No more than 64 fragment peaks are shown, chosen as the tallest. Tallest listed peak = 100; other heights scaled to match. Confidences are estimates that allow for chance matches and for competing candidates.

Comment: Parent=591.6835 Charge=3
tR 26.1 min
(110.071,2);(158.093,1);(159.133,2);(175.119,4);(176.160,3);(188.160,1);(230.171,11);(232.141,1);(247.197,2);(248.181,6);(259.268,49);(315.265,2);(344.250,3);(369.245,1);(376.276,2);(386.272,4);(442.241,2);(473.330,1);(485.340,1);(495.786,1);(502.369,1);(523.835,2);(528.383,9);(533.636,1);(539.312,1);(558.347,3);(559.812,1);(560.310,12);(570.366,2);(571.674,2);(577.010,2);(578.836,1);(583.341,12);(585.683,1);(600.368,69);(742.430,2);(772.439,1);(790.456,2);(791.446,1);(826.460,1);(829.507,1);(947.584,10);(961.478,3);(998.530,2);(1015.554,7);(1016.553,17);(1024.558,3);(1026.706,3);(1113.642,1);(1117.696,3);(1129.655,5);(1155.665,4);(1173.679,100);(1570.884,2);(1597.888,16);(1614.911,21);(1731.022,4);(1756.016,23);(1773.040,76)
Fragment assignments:
- y1-17, 158.093
- y1, 175.119
- intact tag, 230.171
- y2, 232.141
- b1, 386.272
- b2, 485.340
- y9-17^2, 578.836
- b3-17, 583.341
- prec-18^3, 585.683
- b3, 600.368
- internal PETGK(+229.16), 742.430
- b5, 826.460
- y6-17, 829.507
- y7, 947.584
- y9-18, 1155.665
- y9, 1173.679
- prec, 1773.040
Ranking:
  (+229.16)-RVDPETGK(+229.16)VTGR (prob. 0.99)
Modified residues: a TMT 6/10/11-plex tag on the N-terminus and a TMT 6/10/11-plex tag on K8
Chemical formula: C70[13C]8H135N21[15N]2O23
Calculated monoisotopic mass: 1772.0310 Da
Bond coverage: 6 of 11
From protein: DNA-directed RNA polymerase subunit beta (rpoB, P37870)
Residues: 549-560
Observed mass: 1772.029 Da

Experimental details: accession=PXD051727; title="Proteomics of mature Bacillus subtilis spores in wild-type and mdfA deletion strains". Derived from Bacillus subtilis PY79. Sample conditions: strain: PY79; material: mature spores; extract: high pH reversed-phase peptide fraction; fraction: 5. Proteins were cut into peptides with trypsin. Analysis was carried out on Orbitrap Fusion.